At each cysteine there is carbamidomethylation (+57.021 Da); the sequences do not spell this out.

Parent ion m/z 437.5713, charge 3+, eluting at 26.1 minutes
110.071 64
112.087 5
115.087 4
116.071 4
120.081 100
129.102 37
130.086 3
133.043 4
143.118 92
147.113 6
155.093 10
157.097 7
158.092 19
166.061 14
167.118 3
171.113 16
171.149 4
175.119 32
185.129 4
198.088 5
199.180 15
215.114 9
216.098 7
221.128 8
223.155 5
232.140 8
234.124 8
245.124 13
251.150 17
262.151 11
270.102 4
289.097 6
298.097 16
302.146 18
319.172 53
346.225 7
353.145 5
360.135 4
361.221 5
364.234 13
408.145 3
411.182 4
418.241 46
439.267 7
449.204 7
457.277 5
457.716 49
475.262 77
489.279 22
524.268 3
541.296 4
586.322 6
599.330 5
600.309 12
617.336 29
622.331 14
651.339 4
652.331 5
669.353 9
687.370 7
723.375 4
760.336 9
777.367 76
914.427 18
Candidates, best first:
* GLLIHCQAGVSR | 0.99
Molecular formula: C55H95N19O16S; Bonds covered: 9 of 11; Stretches of unproven order: G1-L2
Fragment matches: 110.07 [Imm-H] | 112.09 [Imm-R-NH3] | 129.10 [internal GV-CO] | 133.04 [Imm-C(cam)] | 143.12 [a2] | 157.10 [internal GV] | 158.09 [y1-NH3] | 171.11 [b2] | 175.12 [y1] | 223.16 [internal IH-CO] | 245.12 [y2-NH3] | 251.15 [internal IH] | 262.15 [y2] | 270.10 [internal HC-CO] | 289.10 [internal CQ] | 298.10 [internal HC] | 360.14 [internal CQA] | 361.22 [y3] | 364.23 [internal LIH] | 411.18 [internal IHC] | 418.24 [y4] | 449.20 [y8-NH3^2] | 457.72 [y8^2] | 489.28 [y5] | 524.27 [internal LIHC] | 599.33 [y6-H2O] | 600.31 [y6-NH3] | 617.34 [y6] | 760.34 [y7-NH3] | 777.37 [y7] | 914.43 [y8]
Probably co-isolated: KLNTETFGVSGR [z=3] - 232.14 [y2] | 319.17 [y3] | 457.28 [b4] | 475.26 [y5] | 586.32 [b5] | 622.33 [y6] | 687.37 [b6] | 723.38 [y7]

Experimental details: Experimental condition: run type: standard. The technique used to fragment the peptides was HCD. No biological sample was used; the peptides were synthesised.